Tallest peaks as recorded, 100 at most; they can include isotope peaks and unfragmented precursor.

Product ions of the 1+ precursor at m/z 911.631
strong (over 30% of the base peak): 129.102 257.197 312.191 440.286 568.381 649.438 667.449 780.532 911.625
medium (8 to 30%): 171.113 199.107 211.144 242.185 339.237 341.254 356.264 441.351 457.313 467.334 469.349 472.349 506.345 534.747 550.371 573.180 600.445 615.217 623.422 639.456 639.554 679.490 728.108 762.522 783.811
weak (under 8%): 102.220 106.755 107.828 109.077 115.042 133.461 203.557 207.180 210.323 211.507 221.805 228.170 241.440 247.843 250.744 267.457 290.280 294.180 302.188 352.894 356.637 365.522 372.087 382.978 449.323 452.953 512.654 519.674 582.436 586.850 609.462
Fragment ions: 171.113 a2, 199.107 b2, 211.144 internal PL, 228.170 internal KV, 242.185 internal LK, 257.197 internal KK, 312.191 b3, 339.237 internal PLK, 341.254 internal KVI, 356.264 internal KKV, 440.286 b4, 467.334 internal PLKK, 469.349 internal LKKV, 472.349 y4, 550.371 b5-H2O, 568.381 b5, 600.445 y5, 639.456 a6, 649.438 b6-H2O, 667.449 b6, 679.490 internal PLKKVI, 762.522 b7-H2O, 780.532 b7, 911.625 precursor
Interpretation: TPLKKVIL, 0.99
Mods: none
Theoretical neutral mass: 910.6215 Da
Matched intensity: 69%
Species: Homo sapiens
Precursor neutral mass: 910.624 Da
Residues whose order the peaks leave open: T1-P2

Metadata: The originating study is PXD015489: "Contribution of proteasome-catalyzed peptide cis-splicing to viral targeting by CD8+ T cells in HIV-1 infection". The sample comes from Homo sapiens. Measurement was carried out with no protease digestion. Recorded on Orbitrap Fusion Lumos.